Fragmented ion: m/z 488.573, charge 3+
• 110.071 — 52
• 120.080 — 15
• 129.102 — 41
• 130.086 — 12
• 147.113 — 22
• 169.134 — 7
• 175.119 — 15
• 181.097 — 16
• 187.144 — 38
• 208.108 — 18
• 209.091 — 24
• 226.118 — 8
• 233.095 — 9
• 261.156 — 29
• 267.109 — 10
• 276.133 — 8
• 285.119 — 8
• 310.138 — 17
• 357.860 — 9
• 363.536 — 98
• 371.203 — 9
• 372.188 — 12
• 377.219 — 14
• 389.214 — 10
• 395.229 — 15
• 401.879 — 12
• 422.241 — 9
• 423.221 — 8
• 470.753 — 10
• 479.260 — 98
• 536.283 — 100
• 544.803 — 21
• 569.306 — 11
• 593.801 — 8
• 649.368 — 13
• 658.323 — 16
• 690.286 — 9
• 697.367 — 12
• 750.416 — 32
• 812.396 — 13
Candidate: MEDPVRERFER (0.60); or KKEWSTQGEENK (0.10)
The fragments do not clearly separate these candidates.
Measured neutral mass: 1462.697 Da
Fragment matches under the best match:
120.080: imm(F)
175.119: y1
226.118: y3++
233.095: a2
363.536: y8+++
401.879: y9+++
536.283: y8-NH3++
544.803: y8++
593.801: y9-NH3++
658.323: y10-NH3++

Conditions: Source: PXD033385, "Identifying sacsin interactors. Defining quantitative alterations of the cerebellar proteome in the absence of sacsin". Species listed for the study: Homo sapiens and Mus musculus. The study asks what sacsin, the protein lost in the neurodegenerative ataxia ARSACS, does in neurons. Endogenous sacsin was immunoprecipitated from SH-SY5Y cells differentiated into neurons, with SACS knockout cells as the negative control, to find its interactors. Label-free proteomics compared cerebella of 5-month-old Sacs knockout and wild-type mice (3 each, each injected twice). Sample conditions: strain: C57BL/6; material: cerebellum; genotype: Sacs knockout; extract: whole tissue lysate (8 M urea); method: Orbitrap Exploris 480. The protease used was trypsin. Fragmentation used: HCD.